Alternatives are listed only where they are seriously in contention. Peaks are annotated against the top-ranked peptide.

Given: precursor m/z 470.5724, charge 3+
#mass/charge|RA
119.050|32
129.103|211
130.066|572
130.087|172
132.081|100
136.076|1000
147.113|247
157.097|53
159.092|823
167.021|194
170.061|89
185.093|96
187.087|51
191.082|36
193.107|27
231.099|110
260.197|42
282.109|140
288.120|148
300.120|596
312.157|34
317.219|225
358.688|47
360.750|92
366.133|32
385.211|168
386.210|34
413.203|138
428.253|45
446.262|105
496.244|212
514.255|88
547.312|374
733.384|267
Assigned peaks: {"y1-H2O": 129.103, "y1-NH3": 130.087, "Imm-Y": 136.076, "y1": 147.113, "a2": 157.097, "Imm-W": 159.092, "b2": 185.093, "int(TE)": 231.099, "y2": 260.197, "b3-H2O": 282.109, "int(TEG)": 288.120, "b3": 300.120, "y3": 317.219, "y6-NH3²⁺": 358.688, "a4": 385.211, "b4": 413.203, "y4-H2O": 428.253, "y4": 446.262, "b5-H2O": 496.244, "b5": 514.255, "y5": 547.312, "y6": 733.384}
Call: PSDLTYWTEGLK [99%]
PTMs: none; Elemental formula: C65H96N14O21; Monoisotopic mass: 1408.6874 Da; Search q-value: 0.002; From protein: PH domain-containing protein DDB_G0275795 (DDB_G0275795, Q1ZXL0); Protein positions: 201-212; Precursor neutral mass: 1408.695 Da

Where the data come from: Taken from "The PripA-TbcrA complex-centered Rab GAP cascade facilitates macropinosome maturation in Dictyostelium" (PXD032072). The sample under study is from Dictyostelium discoideum. The digest was prepared with trypsin. Instrument and fragmentation method: Q Exactive, HCD.